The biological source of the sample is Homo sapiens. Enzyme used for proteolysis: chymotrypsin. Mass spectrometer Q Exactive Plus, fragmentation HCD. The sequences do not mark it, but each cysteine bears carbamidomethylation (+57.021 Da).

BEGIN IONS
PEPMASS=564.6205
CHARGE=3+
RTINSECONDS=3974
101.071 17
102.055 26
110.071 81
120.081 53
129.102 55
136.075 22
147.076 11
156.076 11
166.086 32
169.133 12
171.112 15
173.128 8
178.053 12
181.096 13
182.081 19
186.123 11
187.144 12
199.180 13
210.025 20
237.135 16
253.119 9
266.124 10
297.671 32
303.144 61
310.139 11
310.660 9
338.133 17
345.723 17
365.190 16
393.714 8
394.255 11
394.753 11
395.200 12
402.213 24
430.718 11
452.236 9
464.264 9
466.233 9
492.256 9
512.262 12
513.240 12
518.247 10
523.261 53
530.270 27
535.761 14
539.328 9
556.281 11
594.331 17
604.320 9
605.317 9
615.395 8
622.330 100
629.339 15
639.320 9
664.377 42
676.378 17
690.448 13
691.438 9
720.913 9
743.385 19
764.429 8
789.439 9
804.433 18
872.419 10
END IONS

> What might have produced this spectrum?
1. TGVHQVPTENVQVHF, probability 99%

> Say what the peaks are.
y1 = 166.086, y2 = 303.144, y3 = 402.213, y4 = 530.270, y5 = 629.339, y6 = 743.385, y7 = 872.419, y9++ = 535.761, b4 = 395.200, b5 = 523.261, b6 = 622.330, y4-H2O = 512.262, y4-NH3 = 513.240, b6-H2O = 604.320, b9-H2O++ = 466.233, a6 = 594.331, VH internal = 237.135, HQ internal = 266.124, VHQ internal = 365.190, VHQV internal = 464.264, immonium Q = 101.071, immonium E = 102.055, immonium H = 110.071, immonium F = 120.081

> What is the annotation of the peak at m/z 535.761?
m/z: 535.761 | Ion: y9++ | Description: the last 9 residues (PTENVQVHF), charge 2+